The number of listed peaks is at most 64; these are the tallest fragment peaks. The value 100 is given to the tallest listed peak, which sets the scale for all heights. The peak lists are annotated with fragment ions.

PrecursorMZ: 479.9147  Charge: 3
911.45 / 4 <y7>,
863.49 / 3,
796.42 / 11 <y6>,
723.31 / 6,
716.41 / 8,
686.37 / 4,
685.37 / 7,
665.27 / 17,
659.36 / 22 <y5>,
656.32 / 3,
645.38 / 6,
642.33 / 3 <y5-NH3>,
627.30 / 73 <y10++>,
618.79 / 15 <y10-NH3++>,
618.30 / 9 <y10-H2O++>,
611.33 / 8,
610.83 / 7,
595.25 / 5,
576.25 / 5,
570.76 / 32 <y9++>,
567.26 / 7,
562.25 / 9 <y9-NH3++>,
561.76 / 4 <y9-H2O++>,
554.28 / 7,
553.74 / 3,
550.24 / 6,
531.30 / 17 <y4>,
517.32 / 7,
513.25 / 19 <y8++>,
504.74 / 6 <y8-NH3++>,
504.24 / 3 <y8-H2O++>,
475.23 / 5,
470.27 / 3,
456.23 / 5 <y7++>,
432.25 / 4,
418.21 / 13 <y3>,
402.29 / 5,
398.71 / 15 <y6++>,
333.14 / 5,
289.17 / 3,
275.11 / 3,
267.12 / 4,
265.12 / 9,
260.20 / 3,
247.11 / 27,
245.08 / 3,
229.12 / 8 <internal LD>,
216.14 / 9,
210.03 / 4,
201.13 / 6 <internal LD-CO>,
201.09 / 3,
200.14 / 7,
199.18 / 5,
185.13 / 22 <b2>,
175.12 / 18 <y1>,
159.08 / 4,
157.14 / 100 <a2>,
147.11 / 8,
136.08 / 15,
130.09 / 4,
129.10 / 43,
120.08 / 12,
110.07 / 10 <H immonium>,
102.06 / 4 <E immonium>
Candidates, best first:
#1 AILDNDHQINER 99%
Molecular formula: C59H96N20O22
Calculated monoisotopic mass: 1436.7008 Da
Error: +14.9 ppm
Bond coverage: 9 of 11

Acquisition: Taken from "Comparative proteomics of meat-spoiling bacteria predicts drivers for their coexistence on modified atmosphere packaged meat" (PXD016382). Conditions of this sample: material: bacterial cells; medium: meat simulation medium; time: exponential growth phase. Cleaved with trypsin. The fragmentation method was HCD, and the measurements were made on Q Exactive HF-X.